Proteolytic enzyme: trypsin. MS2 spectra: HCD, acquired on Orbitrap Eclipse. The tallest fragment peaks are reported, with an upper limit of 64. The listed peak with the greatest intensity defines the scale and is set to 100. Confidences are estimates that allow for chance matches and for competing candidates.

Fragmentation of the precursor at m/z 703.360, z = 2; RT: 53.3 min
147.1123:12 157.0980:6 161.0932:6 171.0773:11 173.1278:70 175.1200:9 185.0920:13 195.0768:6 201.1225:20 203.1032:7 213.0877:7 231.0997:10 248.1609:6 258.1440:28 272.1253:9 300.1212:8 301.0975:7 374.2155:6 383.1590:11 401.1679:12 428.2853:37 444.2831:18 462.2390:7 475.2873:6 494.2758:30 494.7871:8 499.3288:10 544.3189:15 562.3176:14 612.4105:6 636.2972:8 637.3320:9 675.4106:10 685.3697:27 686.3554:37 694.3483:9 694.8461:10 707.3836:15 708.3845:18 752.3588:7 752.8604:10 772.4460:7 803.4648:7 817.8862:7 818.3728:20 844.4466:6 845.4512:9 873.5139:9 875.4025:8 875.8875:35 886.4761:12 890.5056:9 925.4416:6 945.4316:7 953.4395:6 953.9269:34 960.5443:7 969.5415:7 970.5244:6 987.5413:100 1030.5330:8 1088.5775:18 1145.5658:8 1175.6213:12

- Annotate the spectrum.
  y9	987.54
y9^2+	494.28
y10	1088.58
y5-H2O	544.32
y5	562.32
y11	1175.62
y1	147.11
b4-H2O	401.17
precursor-NH3^2+	694.85
b2	231.10
y6	675.41
precursor-H2O^2+	694.35
y8	890.51
b3-H2O	300.12
a2	203.10
b2-H2O	213.09
y9-H2O	969.54
y7	803.46
y2	248.16
y9-NH3	970.52
y4	475.29

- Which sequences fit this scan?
    ETSTPSQISNLTK	99%
Likely also present: SLGVDMDDKDNAHYAVQAR, 3+, precursor 702.33. Ions: y1 175.12, b2 201.12, b3 258.14, y3 374.22, y6 707.38, y7 844.45